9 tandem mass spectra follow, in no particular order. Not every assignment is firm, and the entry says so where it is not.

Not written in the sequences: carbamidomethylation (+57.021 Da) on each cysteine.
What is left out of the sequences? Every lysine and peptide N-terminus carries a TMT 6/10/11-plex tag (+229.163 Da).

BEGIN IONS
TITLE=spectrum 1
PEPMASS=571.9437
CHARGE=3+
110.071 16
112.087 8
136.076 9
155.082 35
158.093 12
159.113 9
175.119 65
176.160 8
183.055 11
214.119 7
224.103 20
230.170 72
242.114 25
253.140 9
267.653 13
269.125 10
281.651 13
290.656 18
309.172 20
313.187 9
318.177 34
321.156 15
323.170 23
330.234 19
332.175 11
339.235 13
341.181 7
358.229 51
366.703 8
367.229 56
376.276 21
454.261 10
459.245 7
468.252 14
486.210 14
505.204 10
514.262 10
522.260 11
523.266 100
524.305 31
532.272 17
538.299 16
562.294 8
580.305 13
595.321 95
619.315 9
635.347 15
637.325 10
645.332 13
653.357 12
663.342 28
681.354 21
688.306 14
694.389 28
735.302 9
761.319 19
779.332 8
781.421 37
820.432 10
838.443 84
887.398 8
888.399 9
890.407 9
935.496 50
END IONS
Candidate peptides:
1. HSS(ph)GTPGSVGSLYR: 0.95
Assigned peaks:
imm H: 110.07
imm R-NH3: 112.09
imm Y: 136.08
int(PG): 155.08
y1-NH3: 158.09
y1: 175.12
int(PGS-H2O): 224.10
tag ion: 230.17
int(PGS): 242.11
b4-H3PO4^2: 290.66
y2-NH3: 321.16
a1: 339.24
b5-H3PO4^2: 341.18
b1: 367.23
b2: 454.26
y9-H2O^2: 459.25
y9^2: 468.25
y4: 538.30
b4-H3PO4: 580.31
y5: 595.32
b5-H3PO4: 681.35
y6: 694.39
b5-H2O: 761.32
b5: 779.33
y7: 781.42
y8-H2O: 820.43
y8: 838.44
y9: 935.50

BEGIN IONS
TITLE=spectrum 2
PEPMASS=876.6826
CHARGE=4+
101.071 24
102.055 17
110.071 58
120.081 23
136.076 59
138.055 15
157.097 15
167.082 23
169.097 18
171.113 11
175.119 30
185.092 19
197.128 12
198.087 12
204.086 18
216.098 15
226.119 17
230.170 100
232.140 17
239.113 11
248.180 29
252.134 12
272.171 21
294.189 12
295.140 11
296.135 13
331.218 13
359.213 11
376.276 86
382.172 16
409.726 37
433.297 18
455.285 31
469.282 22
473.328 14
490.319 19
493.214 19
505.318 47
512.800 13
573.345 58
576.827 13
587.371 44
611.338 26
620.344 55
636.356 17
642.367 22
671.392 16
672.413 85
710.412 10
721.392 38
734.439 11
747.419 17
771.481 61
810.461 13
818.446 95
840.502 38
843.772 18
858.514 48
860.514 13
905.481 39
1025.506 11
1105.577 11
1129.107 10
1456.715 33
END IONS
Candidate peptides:
1. TLEVVSPS(ph)QSVTGSAGHTPYYQSPTDEK: 0.55
2. TLEVVS(ph)PSQSVTGSAGHTPYYQSPTDEK: 0.20
3. anything else: 0.25
The doubt is over which residue is modified.
Assigned peaks (top candidate):
imm Q: 101.07
imm E: 102.06
imm H: 110.07
imm Y: 136.08
int(SP-CO): 157.10
int(SP-H2O): 167.08
int(SP): 185.09
int(QS-H2O): 198.09
int(QS): 216.10
tag ion: 230.17
int(HT): 239.11
int(GHT): 296.14
b1: 331.22
y1: 376.28
y5^2: 409.73
y2: 505.32
b3: 573.35
y3: 620.34
b4: 672.41
y4: 721.39
b5: 771.48
y5: 818.45
b6-H2O: 840.50
b6: 858.51
y6: 905.48
b20-H3PO4^2: 1105.58
y10: 1456.72

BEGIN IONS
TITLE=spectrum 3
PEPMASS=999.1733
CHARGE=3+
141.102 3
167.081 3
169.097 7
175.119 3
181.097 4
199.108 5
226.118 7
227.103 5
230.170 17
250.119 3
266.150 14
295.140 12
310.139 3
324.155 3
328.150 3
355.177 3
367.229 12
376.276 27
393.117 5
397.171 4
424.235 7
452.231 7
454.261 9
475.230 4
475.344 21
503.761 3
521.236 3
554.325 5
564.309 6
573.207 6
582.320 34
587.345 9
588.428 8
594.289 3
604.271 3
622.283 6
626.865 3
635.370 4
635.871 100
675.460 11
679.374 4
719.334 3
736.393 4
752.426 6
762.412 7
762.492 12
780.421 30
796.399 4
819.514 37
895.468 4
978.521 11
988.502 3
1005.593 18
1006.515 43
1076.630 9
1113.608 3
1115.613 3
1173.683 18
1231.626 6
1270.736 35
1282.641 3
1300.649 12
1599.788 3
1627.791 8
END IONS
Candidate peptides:
1. HSQPTPEPQS(ph)PTEPPAWGSSIVK: 0.95
Assigned peaks:
int(PA-CO): 141.10
int(PA): 169.10
int(PT-H2O): 181.10
int(PT): 199.11
int(QP): 226.12
int(PE): 227.10
tag ion: 230.17
int(PPA): 266.15
int(TPE-H2O): 310.14
int(PEP): 324.16
int(TPE): 328.15
int(PAW): 355.18
b1: 367.23
y1: 376.28
int(PQS(ph)): 393.12
int(PPAW): 452.23
b2: 454.26
y2: 475.34
b7^2: 503.76
a3: 554.33
b3-H2O: 564.31
b3: 582.32
y9^2: 587.35
y3: 588.43
y10-H2O^2: 626.87
y10^2: 635.87
y4: 675.46
b4: 679.37
a5: 752.43
b5-H2O: 762.41
y5: 762.49
b5: 780.42
y6: 819.51
a7: 978.52
b7-H2O: 988.50
y7: 1005.59
b7: 1006.52
y8: 1076.63
y9: 1173.68
b9: 1231.63
y10: 1270.74
b10-H3PO4: 1300.65
b13-H3PO4: 1627.79

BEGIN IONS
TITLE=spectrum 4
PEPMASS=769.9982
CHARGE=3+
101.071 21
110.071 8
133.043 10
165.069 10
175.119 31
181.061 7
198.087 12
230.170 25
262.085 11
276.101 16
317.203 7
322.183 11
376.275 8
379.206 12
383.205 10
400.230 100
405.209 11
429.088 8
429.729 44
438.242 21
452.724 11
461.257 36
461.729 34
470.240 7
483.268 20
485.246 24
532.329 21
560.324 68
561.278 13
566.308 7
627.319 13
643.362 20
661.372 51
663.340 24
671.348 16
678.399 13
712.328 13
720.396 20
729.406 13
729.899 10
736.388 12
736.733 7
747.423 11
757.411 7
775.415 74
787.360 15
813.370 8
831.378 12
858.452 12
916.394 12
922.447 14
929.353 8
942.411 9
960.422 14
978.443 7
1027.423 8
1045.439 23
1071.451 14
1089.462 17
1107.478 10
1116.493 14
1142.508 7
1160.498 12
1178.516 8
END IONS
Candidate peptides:
1. SGSVTNM(ox)QAEECSTT(ph)PQR: 0.95
Assigned peaks:
imm Q: 101.07
imm C(cam): 133.04
y1: 175.12
tag ion: 230.17
int(NM(ox)): 262.09
int(M(ox)Q): 276.10
b1: 317.20
y3-NH3: 383.21
y3: 400.23
b3: 461.26
y4-H3PO4: 483.27
a4: 532.33
b4: 560.32
b5-H2O: 643.36
b5: 661.37
y6-H3PO4: 671.35
a6: 747.42
b6-H2O: 757.41
b6: 775.42
y7-H3PO4: 831.38
b7-CH4SO: 858.45
b7: 922.45
y7: 929.35
y8-H3PO4: 960.42
y9-H3PO4: 1089.46
y10-H3PO4: 1160.50

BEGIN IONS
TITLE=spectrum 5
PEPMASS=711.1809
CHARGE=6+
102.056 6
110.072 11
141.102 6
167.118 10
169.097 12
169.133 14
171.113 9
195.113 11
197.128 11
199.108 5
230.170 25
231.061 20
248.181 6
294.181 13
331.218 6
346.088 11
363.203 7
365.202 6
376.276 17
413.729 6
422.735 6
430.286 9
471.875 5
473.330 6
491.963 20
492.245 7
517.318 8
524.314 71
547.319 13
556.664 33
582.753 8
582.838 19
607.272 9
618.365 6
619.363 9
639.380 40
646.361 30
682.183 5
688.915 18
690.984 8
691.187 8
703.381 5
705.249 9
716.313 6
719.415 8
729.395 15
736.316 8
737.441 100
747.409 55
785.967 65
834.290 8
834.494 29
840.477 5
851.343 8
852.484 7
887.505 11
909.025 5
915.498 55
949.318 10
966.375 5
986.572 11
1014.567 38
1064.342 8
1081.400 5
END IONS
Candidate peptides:
1. TVSETPAVPPVS(ph)EDEDDDDDATPPPVIAPRPEHTK: 0.45
2. TVSETPAVPPVSEDEDDDDDAT(ph)PPPVIAPRPEHTK: 0.40
The doubt is over which residue is modified.
Assigned peaks (top candidate):
imm E: 102.06
imm H: 110.07
int(PA-CO): 141.10
int(PP-CO): 167.12
int(PA): 169.10
int(VP-CO): 169.13
int(AV): 171.11
int(PP): 195.11
int(VP): 197.13
int(TP): 199.11
tag ion: 230.17
int(DD): 231.06
int(VPP): 294.18
b1: 331.22
int(DDD): 346.09
y1: 376.28
b2: 430.29
y11^3: 491.96
b3: 517.32
y12^3: 524.31
y7^2: 547.32
y13^3: 556.66
y8^2: 582.84
a4: 618.37
y9^2: 639.38
b4: 646.36
y10^2: 688.92
int(PPVS(ph)ED): 705.25
a5: 719.42
b5-H2O: 729.40
y11^2: 737.44
b5: 747.41
y12^2: 785.97
y13^2: 834.49
y5: 840.48
a7: 887.51
b7: 915.50
a8: 986.57
b8: 1014.57

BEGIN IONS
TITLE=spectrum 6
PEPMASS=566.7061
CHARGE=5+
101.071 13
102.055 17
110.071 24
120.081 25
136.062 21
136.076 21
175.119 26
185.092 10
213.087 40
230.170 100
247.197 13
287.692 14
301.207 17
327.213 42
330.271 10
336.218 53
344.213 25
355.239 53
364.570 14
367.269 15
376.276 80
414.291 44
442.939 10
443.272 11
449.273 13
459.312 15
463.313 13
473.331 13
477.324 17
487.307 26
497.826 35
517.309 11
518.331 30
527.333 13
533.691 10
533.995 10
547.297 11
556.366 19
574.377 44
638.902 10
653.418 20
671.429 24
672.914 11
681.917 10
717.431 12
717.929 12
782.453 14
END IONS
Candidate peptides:
1. ALPGKS(ph)PPSSAEQSAPDPPTK: 0.98
Assigned peaks:
imm Q: 101.07
imm E: 102.06
int(PS): 185.09
int(PD): 213.09
tag ion: 230.17
y3^2: 287.69
b1: 301.21
y4-H2O^2: 327.21
y4^2: 336.22
y1: 376.28
b2: 414.29
y2-H2O: 459.31
b5^2: 463.31
y2: 477.32
b6-H3PO4^2: 497.83
y3-H2O: 556.37
y3: 574.38
y4-H2O: 653.42
y4: 671.43
b10-H3PO4^2: 681.92
b11-H3PO4^2: 717.43
b11-H3PO4^2 M+1: 717.93

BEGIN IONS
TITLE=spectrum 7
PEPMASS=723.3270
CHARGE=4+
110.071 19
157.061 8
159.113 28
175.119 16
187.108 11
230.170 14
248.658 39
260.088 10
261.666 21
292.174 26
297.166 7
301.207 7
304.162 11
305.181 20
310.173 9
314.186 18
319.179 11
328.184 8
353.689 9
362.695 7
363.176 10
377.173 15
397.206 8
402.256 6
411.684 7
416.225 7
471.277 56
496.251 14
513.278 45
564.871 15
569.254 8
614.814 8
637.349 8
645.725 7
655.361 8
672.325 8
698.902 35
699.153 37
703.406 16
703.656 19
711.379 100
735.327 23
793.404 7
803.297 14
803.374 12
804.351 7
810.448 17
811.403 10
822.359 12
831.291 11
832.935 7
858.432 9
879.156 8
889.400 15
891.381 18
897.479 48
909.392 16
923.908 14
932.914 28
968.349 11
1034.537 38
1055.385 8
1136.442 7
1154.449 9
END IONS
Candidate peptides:
1. ATS(ph)PSSSVSGDFDDGHHSVPTPGPSR: 0.98
Assigned peaks:
imm H: 110.07
int(SV-CO): 159.11
y1: 175.12
int(SV): 187.11
tag ion: 230.17
int(SGD): 260.09
b1: 301.21
b2: 402.26
y4: 416.23
b3-H3PO4: 471.28
y5-NH3: 496.25
y5: 513.28
b3: 569.25
y12^2: 614.81
b5-H3PO4: 655.36
y13^2: 672.33
y7: 711.38
b5-H2O: 735.33
y15^2: 803.37
y8: 810.45
b6-H2O: 822.36
y17^2: 889.40
y9: 897.48
b7-H2O: 909.39
y18-H2O^2: 923.91
y18^2: 932.91
y10: 1034.54

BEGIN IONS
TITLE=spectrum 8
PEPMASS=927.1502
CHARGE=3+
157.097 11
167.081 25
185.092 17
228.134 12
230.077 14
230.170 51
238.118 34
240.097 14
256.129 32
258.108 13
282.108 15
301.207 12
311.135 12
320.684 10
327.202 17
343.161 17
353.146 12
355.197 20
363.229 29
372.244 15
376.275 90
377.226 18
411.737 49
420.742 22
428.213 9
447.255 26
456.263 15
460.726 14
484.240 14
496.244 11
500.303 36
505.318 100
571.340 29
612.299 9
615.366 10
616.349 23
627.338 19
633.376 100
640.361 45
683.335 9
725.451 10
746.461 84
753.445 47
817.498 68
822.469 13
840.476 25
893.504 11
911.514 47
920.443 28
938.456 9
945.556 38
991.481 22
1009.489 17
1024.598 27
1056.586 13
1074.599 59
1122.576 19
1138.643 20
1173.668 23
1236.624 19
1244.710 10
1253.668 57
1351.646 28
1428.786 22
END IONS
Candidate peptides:
1. AAQAS(ph)LSALNDPSAVEQALQEK: 0.99
Assigned peaks:
int(PS-CO): 157.10
int(PS-H2O): 167.08
int(PS): 185.09
int(LN): 228.13
int(ND): 230.08
tag ion: 230.17
int(PSA-H2O): 238.12
int(EQ-H2O): 240.10
int(PSA): 256.13
int(EQ): 258.11
b1: 301.21
int(LND): 343.16
int(PSAV): 355.20
b2: 372.24
y1: 376.28
int(AVEQ): 428.21
int(PSAVE): 484.24
b3: 500.30
y2: 505.32
b4: 571.34
int(PSAVEQ): 612.30
y3-H2O: 615.37
y3-NH3: 616.35
y3: 633.38
b5-H3PO4: 640.36
y4: 746.46
b6-H3PO4: 753.45
y5: 817.50
b7-H3PO4: 840.48
b8-H3PO4: 911.51
b7-H2O: 920.44
b7: 938.46
y6: 945.56
b8-H2O: 991.48
b8: 1009.49
b9-H3PO4: 1024.60
y7-H2O: 1056.59
y7: 1074.60
b9: 1122.58
b10-H3PO4: 1138.64
y8: 1173.67
b10: 1236.62
y9: 1244.71
b11-H3PO4: 1253.67
b11: 1351.65
y11: 1428.79

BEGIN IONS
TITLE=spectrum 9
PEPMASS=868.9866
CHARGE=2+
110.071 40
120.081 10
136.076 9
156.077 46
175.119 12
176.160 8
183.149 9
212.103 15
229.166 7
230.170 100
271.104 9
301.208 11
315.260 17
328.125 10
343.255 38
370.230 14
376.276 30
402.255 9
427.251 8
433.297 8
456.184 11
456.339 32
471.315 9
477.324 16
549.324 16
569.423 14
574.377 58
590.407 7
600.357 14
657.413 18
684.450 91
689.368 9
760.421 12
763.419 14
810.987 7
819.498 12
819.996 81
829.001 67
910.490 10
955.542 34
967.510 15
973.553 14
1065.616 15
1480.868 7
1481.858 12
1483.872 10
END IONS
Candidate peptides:
1. LLLDPSNT(ph)PTK: 0.90
2. LLLDPS(ph)NTPTK: 0.10
The doubt is over which residue is modified.
Assigned peaks (top candidate):
tag ion: 230.17
a1: 315.26
b1: 343.26
y1: 376.28
b2: 456.34
y2: 477.32
b3: 569.42
y3: 574.38
y4-H3PO4: 657.41
b4: 684.45
p-H3PO4^2: 820.00
y7-H3PO4: 955.54
b8-H3PO4: 1065.62

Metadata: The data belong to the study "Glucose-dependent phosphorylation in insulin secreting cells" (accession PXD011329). The sample under study is from Rattus norvegicus. RIPA lysis, TCEP reduction, iodoacetamide alkylation, methanol/chloroform precipitation, trypsin/LysC digestion, TMT10plex labelling and pooling, TiO2 phosphopeptide enrichment; nano RP-LC MS/MS on an LTQ Orbitrap Elite with C18 PepMap columns. The proteins underwent trypsin digestion. MS used: LTQ Orbitrap Elite.